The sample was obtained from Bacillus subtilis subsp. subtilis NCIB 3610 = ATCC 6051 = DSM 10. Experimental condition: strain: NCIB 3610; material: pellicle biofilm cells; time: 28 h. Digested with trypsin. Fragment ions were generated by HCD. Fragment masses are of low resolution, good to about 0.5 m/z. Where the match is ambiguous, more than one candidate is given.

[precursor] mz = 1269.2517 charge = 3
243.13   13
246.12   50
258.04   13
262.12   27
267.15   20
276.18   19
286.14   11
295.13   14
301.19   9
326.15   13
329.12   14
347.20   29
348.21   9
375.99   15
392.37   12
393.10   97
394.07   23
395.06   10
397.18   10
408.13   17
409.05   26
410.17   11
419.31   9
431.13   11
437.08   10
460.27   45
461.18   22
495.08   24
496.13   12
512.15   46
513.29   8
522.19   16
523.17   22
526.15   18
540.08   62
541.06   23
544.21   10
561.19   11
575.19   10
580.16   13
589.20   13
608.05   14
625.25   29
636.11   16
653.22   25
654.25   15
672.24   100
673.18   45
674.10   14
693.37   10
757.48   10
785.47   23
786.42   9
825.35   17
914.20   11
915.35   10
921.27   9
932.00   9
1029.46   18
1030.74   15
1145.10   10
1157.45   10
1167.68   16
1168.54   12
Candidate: M(+15.99)NMFIGDILEEYNQNDWYELNKDELPDLAEK - low or MNM(+15.99)FIGDILEEYNQNDWYELNKDELPDLAEK - low
Source protein: Thioredoxin-like protein YdbP (ydbP, P96611)
Measured neutral mass: 3804.733 Da
Peaks accounted for under the best match:
243.13   13 (unknown)
246.12   50 (unknown)
258.04   13 (unknown)
262.12   27 (b2)
267.15   20 (unknown)
276.18   19 (y2)
286.14   11 (unknown)
295.13   14 (unknown)
301.19   9 (unknown)
326.15   13 (unknown)
329.12   14 (unknown)
347.20   29 (y3)
348.21   9 (unknown)
375.99   15 (unknown)
392.37   12 (unknown)
393.10   97 (b3)
394.07   23 (b3 isotope)
395.06   10 (unknown)
397.18   10 (unknown)
408.13   17 (unknown)
409.05   26 (unknown)
410.17   11 (unknown)
419.31   9 (unknown)
431.13   11 (unknown)
437.08   10 (unknown)
460.27   45 (y4)
461.18   22 (unknown)
495.08   24 (unknown)
496.13   12 (unknown)
512.15   46 (a4)
513.29   8 (unknown)
522.19   16 (b4-H2O)
523.17   22 (b4-NH3)
526.15   18 (unknown)
540.08   62 (b4)
541.06   23 (b4 isotope)
544.21   10 (unknown)
561.19   11 (unknown)
575.19   10 (y5)
580.16   13 (unknown)
589.20   13 (unknown)
608.05   14 (unknown)
625.25   29 (a5)
636.11   16 (unknown)
653.22   25 (b5)
654.25   15 (unknown)
672.24   100 (y6)
673.18   45 (y6 isotope)
674.10   14 (unknown)
693.37   10 (unknown)
757.48   10 (y13 2+)
785.47   23 (y7)
786.42   9 (y7 isotope)
825.35   17 (b7)
914.20   11 (unknown)
915.35   10 (unknown)
921.27   9 (unknown)
932.00   9 (y15 2+)
1029.46   18 (y9)
1030.74   15 (unknown)
1145.10   10 (unknown)
1157.45   10 (unknown)
1167.68   16 (y19 2+)
1168.54   12 (unknown)